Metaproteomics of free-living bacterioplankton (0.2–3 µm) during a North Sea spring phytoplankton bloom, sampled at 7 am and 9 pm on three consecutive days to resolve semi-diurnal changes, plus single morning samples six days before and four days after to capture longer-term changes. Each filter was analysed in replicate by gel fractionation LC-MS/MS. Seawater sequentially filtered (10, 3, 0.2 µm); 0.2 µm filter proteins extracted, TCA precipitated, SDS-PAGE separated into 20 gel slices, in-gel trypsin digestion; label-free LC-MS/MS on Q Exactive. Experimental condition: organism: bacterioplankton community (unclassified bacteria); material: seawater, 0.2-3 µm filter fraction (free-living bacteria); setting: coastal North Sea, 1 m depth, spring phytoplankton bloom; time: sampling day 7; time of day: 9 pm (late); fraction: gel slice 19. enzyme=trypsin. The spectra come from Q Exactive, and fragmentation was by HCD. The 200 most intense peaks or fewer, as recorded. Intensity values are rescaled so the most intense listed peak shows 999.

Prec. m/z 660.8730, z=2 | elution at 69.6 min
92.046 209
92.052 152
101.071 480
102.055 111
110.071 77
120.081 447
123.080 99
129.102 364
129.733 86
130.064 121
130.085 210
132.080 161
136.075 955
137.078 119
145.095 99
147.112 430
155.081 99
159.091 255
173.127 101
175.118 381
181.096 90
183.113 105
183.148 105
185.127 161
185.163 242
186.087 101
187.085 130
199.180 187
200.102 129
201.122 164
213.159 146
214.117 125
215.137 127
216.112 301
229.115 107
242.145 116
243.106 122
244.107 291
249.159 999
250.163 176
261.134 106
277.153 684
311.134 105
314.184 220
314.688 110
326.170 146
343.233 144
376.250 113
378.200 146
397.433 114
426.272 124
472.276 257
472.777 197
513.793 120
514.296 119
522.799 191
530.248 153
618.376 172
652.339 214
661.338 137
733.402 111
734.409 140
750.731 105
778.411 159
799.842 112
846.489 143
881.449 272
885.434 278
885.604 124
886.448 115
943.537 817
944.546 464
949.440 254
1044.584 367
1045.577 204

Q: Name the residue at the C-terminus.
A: Lysine, i.e. K.

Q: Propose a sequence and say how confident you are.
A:
1. YLTPLDIETKK (confidence 99%)

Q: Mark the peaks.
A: 102.055 -> immonium E, 129.102 -> y1-H2O+, 130.085 -> y1-NH3+, 136.075 -> immonium Y, 137.078 -> immonium Y 13C, 147.112 -> y1+, 249.159 -> a2+, 250.163 -> a2+ 13C, 277.153 -> b2+, 326.170 -> internal-PLD, 376.250 -> y3+, 378.200 -> b3+, 472.276 -> y8++, 472.777 -> y8++ 13C, 513.793 -> y9-H2O++, 514.296 -> y9-H2O++ 13C, 522.799 -> y9++, 618.376 -> y5+, 733.402 -> y6+, 846.489 -> y7+, 943.537 -> y8+, 944.546 -> y8+ 13C, 1044.584 -> y9+